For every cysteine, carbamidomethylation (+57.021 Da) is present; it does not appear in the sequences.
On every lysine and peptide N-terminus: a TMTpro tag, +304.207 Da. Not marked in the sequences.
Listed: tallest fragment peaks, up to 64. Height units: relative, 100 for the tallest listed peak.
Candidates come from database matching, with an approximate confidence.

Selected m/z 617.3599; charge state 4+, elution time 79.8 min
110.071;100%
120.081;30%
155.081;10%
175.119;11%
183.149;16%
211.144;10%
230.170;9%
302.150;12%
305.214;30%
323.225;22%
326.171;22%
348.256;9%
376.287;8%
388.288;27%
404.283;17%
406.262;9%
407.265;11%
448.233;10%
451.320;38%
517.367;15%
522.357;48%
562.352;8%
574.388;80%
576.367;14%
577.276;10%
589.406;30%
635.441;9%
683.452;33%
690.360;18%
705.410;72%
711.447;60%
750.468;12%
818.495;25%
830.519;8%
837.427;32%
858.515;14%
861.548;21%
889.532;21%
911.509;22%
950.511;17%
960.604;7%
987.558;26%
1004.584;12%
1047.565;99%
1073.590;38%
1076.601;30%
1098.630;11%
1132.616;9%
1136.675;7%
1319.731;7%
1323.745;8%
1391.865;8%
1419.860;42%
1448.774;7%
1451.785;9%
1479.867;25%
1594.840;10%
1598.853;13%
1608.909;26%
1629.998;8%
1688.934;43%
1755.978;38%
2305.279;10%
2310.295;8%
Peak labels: 175.119 y1+ +R | 448.233 y3+ +LC | 577.276 y4+ +E | 690.360 y5+ +L | 837.427 y6+ +F | 950.511 y7+ +L | 1047.565 y8+ +P | 1479.867 y9+ +K | 1608.909 y10+ +E | 1755.978 y11+ +F | 404.283 b1+ +V | 517.367 b2+ +L | 574.388 b3+ +G | 711.447 b4+ +H | 858.515 b5+ +F | 987.558 b6+ +E | 1419.860 b7+ +K | 1629.998 b9+ +PL | 376.287 a1+ | 683.452 a4+ | 830.519 a5+ | 1391.865 a7+ | 183.149 internal PL-CO | 211.144 internal PL | 562.352 internal EK | 110.071 imm(H) | 120.081 imm(F) | 305.214 tag ion
Peptide call: VLGHFEKPLFLELCR [very high]
Modified residues: only the fixed ones | Elemental formula: C103[13C]14H186N24[15N]4O27S | Theoretical neutral mass: 2465.4114 Da | Mass error: -0.4 ppm | Matched intensity: 54% | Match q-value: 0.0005 | Taxon: Rattus norvegicus | Measured neutral mass: 2465.410 Da

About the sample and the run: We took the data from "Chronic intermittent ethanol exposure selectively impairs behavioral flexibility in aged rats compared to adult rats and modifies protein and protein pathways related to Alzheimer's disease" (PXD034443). Derived from Rattus norvegicus. Digestion enzyme: trypsin. Instrument = Q Exactive HF.